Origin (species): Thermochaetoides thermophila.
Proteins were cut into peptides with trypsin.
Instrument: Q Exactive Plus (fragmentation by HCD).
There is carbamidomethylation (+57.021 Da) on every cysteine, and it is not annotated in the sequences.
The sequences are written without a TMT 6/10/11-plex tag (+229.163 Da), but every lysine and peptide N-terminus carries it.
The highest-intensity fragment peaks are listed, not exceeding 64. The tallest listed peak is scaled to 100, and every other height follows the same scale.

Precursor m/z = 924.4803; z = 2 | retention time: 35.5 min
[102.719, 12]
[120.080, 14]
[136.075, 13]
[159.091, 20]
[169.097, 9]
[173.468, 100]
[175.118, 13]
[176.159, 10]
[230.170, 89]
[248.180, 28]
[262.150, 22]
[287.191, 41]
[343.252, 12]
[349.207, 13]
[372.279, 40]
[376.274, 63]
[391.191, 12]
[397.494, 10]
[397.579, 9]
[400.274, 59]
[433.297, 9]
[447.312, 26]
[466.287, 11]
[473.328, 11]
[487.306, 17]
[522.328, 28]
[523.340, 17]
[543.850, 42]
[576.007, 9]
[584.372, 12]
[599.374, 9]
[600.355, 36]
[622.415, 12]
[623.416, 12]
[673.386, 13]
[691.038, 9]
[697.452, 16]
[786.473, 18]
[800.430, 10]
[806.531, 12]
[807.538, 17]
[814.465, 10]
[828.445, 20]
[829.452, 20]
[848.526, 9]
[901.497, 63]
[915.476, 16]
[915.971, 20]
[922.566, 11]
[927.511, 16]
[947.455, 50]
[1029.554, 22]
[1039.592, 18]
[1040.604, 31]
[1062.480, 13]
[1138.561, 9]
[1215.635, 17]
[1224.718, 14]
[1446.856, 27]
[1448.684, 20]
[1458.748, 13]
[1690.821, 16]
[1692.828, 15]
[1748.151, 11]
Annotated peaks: y(1) = 175.118 | y(2) = 262.150 | y(3) = 391.191 | y(7) = 947.455 | y(8) = 1062.480 | y(11) = 1448.684 | b(1) = 287.191 | b(2) = 400.274 | b(3) = 487.306 | b(4) = 673.386 | b(5) = 786.473 | b(6) = 901.497 | b(7) = 1029.554 | b(8) = 1215.635 | a(2) = 372.279 | parent-H2O++ = 915.476 | parent-NH3++ = 915.971 | immonium W = 159.091 | cleaved tag = 230.170
Candidate sequences:
1. GLSWLDQWLEESR - 99%
Modifications: only the fixed ones
Chemical formula: C81[13C]4H127N20[15N]O25
Share of listed intensity explained: 41%
Backbone bonds with an ion: 11 of 12
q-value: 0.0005
From protein: CENP-V/GFA domain-containing protein (CTHT_0070350, G0SHK6)
Residues: 195-207
Organism: Chaetomium thermophilum
Neutral mass: 1846.946 Da
Stretches of unproven order: L9-E10